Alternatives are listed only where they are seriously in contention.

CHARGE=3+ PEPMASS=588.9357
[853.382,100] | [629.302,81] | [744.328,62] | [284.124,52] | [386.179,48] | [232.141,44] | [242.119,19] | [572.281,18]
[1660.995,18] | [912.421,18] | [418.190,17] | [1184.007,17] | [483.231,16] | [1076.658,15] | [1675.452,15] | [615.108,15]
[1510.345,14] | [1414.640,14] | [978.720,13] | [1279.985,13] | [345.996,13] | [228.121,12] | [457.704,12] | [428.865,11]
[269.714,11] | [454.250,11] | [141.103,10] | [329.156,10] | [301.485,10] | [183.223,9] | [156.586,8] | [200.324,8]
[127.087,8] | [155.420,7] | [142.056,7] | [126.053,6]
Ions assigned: {"y2 +GR": 232.141, "y5 +PQD": 572.281, "y6 +G": 629.302, "y7 +D": 744.328, "y9 +PA": 912.421, "b3 +RGD": 329.156, "b4 +G": 386.179, "b5 +P": 483.231, "b5(2+)": 242.119, "b9": 853.382, "b9-18(2+)": 418.190, "DPA internal": 284.124}
Best hit: RGDGPPTGDPADGPQDGR, high
PTMs: none | Elemental formula: C70H109N25O29 | Calculated monoisotopic mass: 1763.7823 Da | Explained intensity: 64% | Neutral mass: 1763.785 Da

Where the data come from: Species sampled: Candidatus Thiodictyon syntrophicum str. Cad16. Sample conditions: strain: Cad16T; genome: GCA_002813775.1; material: cells from in situ dialysis bag culture; medium: autotrophic Pfennig's medium II; setting: Lake Cadagno chemocline, in situ. enzyme=trypsin. The instrument was Q Exactive, and the fragmentation method was HCD.